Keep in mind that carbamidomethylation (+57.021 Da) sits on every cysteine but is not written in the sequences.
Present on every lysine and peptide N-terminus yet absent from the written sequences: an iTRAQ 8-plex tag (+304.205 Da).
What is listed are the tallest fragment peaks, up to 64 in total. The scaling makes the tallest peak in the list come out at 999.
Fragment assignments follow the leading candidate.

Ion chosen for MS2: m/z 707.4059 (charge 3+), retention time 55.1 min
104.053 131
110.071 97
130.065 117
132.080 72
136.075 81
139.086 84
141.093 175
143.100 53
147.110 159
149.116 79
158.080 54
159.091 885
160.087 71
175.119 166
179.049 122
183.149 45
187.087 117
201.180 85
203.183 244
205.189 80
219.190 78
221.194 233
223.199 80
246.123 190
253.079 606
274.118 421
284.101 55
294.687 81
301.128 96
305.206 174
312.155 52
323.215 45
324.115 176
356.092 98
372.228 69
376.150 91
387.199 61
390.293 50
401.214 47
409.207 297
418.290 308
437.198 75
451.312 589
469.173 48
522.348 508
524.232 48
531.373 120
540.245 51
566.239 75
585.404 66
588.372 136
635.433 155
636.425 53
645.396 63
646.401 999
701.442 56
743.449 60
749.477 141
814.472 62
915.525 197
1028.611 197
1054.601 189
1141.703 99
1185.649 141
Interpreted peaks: 451.312 y1 | 522.348 y2 | 635.433 y3 | 749.477 y4 | 418.290 b1 | 531.373 b2 | 646.401 b3 | 743.449 b4 | 1054.601 b7 | 1185.649 b8 | 390.293 a1 | 301.128 int. WN | 540.245 int. PPVDM | 104.053 imm M | 159.091 imm W
Hits:
1. ILDPPVDMWNLAK (99%)
Modifications: only the fixed ones | Chemical formula: C84[13C]14H158N22[15N]2O25S | Calculated monoisotopic mass: 2119.1961 Da | Taxon: Penaeus vannamei | Measured neutral mass: 2119.196 Da

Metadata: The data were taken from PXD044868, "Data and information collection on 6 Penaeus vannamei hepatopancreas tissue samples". Species of origin: Penaeus vannamei. Sample details: material: hepatopancreas; treatment: white spot syndrome virus infection; time: 12 h post infection. Proteins were digested with trypsin. MS/MS acquired on Q Exactive HF.